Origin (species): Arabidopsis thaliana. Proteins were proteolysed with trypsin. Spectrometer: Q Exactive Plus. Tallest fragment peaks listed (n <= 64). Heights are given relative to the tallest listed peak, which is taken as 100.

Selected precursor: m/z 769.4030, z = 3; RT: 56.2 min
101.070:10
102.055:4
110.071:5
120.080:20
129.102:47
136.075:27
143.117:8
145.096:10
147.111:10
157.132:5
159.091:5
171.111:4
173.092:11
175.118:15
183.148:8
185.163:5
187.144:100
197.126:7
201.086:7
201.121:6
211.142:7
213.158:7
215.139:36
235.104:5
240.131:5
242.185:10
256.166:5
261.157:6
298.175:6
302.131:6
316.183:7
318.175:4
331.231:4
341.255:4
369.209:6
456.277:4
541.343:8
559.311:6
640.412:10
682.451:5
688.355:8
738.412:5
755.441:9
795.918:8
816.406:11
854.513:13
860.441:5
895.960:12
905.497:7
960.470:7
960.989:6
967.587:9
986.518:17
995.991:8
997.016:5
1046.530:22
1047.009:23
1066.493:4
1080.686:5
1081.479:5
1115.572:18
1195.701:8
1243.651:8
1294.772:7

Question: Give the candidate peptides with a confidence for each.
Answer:
- TLTAEAESFLKEGIQEQLE[Methyl]R 90%

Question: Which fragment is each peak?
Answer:
* 175.118 = y1
* 318.175 = y2
* 559.311 = y4
* 688.355 = y5
* 816.406 = y6
* 986.518 = y8
* 1115.572 = y9
* 1243.651 = y10
* 795.918 = y13^2
* 860.441 = y14^2
* 895.960 = y15^2
* 960.470 = y16^2
* 995.991 = y17^2
* 1046.530 = y18^2
* 215.139 = b2
* 316.183 = b3
* 197.126 = b2-18
* 298.175 = b3-18
* 369.209 = b4-18
* 187.144 = a2
* 143.117 = int GI-28
* 145.096 = int TA-28
* 171.111 = int GI
* 173.092 = int TA
* 201.086 = int AE
* 235.104 = int SF
* 242.185 = int LK
* 261.157 = int FL
* 302.131 = int TAE
* 101.070 = immonium Q
* 102.055 = immonium E
* 120.080 = immonium F

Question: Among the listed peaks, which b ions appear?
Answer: b2 and b3.

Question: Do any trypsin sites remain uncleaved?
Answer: 1, namely after K11.

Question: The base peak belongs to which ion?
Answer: The peak at m/z 187.144 is assigned to a2, which represents the first 2 residues (TL), charge 1+, minus CO.

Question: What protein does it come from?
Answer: ATP synthase subunit alpha, chloroplastic (atpA, P56757), residues 481 to 500.